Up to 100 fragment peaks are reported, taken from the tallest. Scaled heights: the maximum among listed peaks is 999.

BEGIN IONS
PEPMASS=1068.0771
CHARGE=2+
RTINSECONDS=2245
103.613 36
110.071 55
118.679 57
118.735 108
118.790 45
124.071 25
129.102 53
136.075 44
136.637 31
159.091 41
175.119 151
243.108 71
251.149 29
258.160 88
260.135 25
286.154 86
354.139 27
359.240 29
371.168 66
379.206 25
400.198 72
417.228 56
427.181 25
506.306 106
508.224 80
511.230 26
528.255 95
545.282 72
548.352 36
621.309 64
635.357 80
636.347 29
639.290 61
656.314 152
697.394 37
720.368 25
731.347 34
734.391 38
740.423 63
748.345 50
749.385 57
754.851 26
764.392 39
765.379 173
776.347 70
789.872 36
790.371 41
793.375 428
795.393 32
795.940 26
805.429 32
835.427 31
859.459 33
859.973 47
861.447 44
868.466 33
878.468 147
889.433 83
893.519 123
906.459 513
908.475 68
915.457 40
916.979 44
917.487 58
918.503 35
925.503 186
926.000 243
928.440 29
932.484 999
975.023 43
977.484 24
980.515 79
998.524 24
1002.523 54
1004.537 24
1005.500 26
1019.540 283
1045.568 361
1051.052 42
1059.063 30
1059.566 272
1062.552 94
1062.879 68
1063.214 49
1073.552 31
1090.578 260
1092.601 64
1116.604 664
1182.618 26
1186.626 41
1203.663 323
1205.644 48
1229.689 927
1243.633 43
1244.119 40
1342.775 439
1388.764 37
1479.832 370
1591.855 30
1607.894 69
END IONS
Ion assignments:
- 175.119: y1 +R
- 359.240: y3 +AL
- 506.306: y4 +F
- 635.357: y5 +E
- 764.392: y6 +E
- 835.427: y7 +A
- 932.484: y8 +P
- 1045.568: y9 +L
- 1116.604: y10 +A
- 1229.689: y11 +I
- 1342.775: y12 +I
- 1479.832: y13 +H
- 740.423: y13++
- 1607.894: y14 +Q
- 925.503: y16++ +NQ
- 975.023: y17++ +V
- 286.154: b2 +WV
- 400.198: b3 +N
- 528.255: b4 +Q
- 656.314: b5 +Q
- 793.375: b6 +H
- 906.459: b7 +I
- 1019.540: b8 +I
- 1090.578: b9 +A
- 1203.663: b10 +L
- 915.457: y8-NH3
- 795.940: y14-NH3++
- 859.973: y15-NH3++
- 916.979: y16-NH3++
- 511.230: b4-NH3
- 639.290: b5-NH3
- 776.347: b6-NH3
- 889.433: b7-NH3
- 1002.523: b8-NH3
- 1073.552: b9-NH3
- 1186.626: b10-NH3
- 258.160: a2
- 765.379: a6
- 878.468: a7
- 1059.063: p-H2O++
- 1059.566: p-NH3++
- 243.108: internal NQ
- 251.149: internal HI
- 371.168: internal NQQ
- 379.206: internal QHI
- 427.181: internal PAEE
- 508.224: internal NQQH
- 110.071: immonium H
- 159.091: immonium W
- 917.487: y16-NH3++ M+1
- 926.000: y16++ M+1
Top hit: WVNQQHIIALPAEEFALR
Estimated probability: 99%
Other contenders: -
Modifications: none
Formula: C99H151N27O26
Calculated mass: 2134.1324 Da
Mass error: +3.4 ppm
Backbone bonds with an ion: 16 of 17
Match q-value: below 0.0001
Source protein: Glutamate--tRNA ligase (gltX, B2UN91)
Position in protein: 280-297
Taxon: Akkermansia muciniphila
Measured neutral mass: 2134.140 Da

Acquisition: The sample material stems from Akkermansia muciniphila ATCC BAA-835. The sample: strain: MucT (ATCC BAA-835); material: cells; medium: basal medium; treatment: vehicle control; time: 12 h. Peptides were produced with trypsin as the protease. Which instrument and fragmentation? Orbitrap Exploris 480 and HCD.